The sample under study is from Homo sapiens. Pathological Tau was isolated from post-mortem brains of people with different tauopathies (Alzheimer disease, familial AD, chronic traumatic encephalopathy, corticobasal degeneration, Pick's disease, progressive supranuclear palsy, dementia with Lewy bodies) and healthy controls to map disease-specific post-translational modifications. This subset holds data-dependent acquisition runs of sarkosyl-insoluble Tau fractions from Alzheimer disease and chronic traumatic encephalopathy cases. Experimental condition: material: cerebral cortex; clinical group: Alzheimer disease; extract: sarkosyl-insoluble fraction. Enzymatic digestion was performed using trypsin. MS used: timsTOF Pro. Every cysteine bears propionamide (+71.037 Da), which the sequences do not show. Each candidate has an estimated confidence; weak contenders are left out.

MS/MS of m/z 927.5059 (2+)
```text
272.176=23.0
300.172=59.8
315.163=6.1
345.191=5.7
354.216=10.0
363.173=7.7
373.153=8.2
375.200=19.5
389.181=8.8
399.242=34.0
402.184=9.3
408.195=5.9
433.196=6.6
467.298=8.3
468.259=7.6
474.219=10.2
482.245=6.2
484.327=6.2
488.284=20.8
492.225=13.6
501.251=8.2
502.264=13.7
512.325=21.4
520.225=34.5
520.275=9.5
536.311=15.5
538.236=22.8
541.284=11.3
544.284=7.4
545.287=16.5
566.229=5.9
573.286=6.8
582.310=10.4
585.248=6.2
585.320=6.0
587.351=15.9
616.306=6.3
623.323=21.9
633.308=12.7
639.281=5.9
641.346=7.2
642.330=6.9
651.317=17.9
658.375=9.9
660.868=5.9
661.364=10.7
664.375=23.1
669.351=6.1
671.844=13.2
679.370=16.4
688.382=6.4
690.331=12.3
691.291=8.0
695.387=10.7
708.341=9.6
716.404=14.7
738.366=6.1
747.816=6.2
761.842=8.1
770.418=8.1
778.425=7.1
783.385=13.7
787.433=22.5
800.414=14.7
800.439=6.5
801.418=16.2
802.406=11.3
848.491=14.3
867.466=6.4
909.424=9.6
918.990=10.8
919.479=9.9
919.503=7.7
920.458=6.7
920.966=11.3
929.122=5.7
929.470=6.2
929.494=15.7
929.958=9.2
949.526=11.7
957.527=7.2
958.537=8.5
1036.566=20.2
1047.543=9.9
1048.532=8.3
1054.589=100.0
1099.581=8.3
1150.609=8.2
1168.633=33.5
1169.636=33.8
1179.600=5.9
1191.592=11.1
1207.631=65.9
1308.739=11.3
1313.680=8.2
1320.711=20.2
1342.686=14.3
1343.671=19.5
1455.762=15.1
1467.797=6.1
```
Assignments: a_2 = 272.176, b_2 = 300.172, y_3 = 375.200, b_3 = 399.242, int LCN = 402.184, a_4 = 484.327, y_4 = 488.284, int VLCN = 501.251, b_4 = 512.325, y_5 = 587.351, y_12 2+ = 671.844, y_6 = 716.404, y_7-NH3 = 770.418, b_6-NH3 = 783.385, y_7 = 787.433, b_6 = 800.414, p-NH3 2+ = 918.990, y_9 = 957.527, y_9 isotope = 958.537, y_10-H2O = 1036.566, y_10 = 1054.589, y_11-H2O = 1150.609, y_11 = 1168.633, y_11 isotope = 1169.636, y_12 = 1342.686, y_13 = 1455.762
Call: WLVLCNPGLAEVIAER, probability 0.99
Calculated monoisotopic mass: 1852.9869 Da
Matched intensity: 40%
Bonds covered: 11 of 15
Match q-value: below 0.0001
Taxon: Homo sapiens
Observed mass: 1852.997 Da